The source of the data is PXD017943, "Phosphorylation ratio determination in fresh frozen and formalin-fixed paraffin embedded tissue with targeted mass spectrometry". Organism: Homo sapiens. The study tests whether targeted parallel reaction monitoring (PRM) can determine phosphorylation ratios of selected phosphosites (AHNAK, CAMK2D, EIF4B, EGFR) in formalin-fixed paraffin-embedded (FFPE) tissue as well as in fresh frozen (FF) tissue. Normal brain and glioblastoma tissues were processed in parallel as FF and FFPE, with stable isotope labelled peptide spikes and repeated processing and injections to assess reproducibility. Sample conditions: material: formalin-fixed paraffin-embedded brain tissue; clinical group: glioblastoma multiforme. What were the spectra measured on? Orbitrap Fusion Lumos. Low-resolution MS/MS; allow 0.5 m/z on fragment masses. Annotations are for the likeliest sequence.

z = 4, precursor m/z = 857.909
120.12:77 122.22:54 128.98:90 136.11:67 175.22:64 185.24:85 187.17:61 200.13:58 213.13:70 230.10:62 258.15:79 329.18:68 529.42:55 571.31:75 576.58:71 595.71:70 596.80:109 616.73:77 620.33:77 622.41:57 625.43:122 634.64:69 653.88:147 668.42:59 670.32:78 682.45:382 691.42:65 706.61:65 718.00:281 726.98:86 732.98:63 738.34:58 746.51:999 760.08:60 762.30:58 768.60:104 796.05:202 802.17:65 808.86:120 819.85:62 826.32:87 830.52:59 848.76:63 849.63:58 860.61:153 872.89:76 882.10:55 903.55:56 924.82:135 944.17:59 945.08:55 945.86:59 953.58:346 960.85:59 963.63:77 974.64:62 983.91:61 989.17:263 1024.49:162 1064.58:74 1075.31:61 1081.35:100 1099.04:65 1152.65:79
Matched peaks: 768.60 y(8); 596.80 y(13) 2+; 625.43 y(14) 2+ +G; 682.45 y(16) 2+ +GG; 718.00 y(17) 2+ +A; 746.51 y(18) 2+ +G; 796.05 y(19) 2+ +V; 860.61 y(20) 2+ +E; 953.58 y(22) 2+ +GE; 726.98 b(15) 2+; 963.63 y(10)-H2O; 185.24 b(2)-H2O; 653.88 y(15) 2+ or y(23)-H2O 3+; 924.82 y(21) 2+ or y(9); 989.17 y(23) 2+ or b(21)-H2O 2+; 1024.49 y(24) 2+ or b(22)-H2O 2+
Best match: DSVDSAGTS[+79.9663]PTAVLAAGEEVGAGGGPGGGRPGAGTPLR
How sure: low, 40%
Also possible: DS[+79.9663]VDSAGTSPTAVLAAGEEVGAGGGPGGGRPGAGTPLR (very low, 25%); DSVDS[+79.9663]AGTSPTAVLAAGEEVGAGGGPGGGRPGAGTPLR (very low, 15%); DSVDSAGT[+79.9663]SPTAVLAAGEEVGAGGGPGGGRPGAGTPLR (very low, 5%)
Too few site-determining ions to place the modification firmly.
Protein match: Tumor protein p63-regulated gene 1-like protein (TPRG1L, Q5T0D9)
Species: Homo sapiens
Precursor neutral mass: 3427.607 Da